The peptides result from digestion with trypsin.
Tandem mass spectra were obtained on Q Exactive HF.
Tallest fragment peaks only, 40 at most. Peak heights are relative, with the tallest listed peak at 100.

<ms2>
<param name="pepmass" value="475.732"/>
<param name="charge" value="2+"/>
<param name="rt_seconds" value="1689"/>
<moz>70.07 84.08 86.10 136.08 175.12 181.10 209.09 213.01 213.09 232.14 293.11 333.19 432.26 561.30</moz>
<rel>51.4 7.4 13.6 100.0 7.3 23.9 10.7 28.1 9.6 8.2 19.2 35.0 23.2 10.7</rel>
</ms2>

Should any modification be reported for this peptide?
Nope.

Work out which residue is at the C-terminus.
Residue: arginine (R).

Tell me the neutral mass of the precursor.
From (m/z − 1.00728) × 2 we get 949.449 Da.

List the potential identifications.
EPYEVTGR, confident

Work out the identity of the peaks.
{"70.07": "immonium P", "136.08": "immonium Y", "175.12": "y1", "209.09": "b2-H2O", "232.14": "y2", "293.11": "int(YE)", "333.19": "y3", "432.26": "y4", "561.30": "y5"}

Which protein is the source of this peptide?
Proline--tRNA ligase (proS, A0A147F6R9, Microbacterium testaceum), residues 80 to 87.

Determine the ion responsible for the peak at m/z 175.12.
mz=175.12; ion=y1; description=the last residue (R), charge 1+

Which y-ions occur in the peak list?
y1, y2, y3, y4 and y5.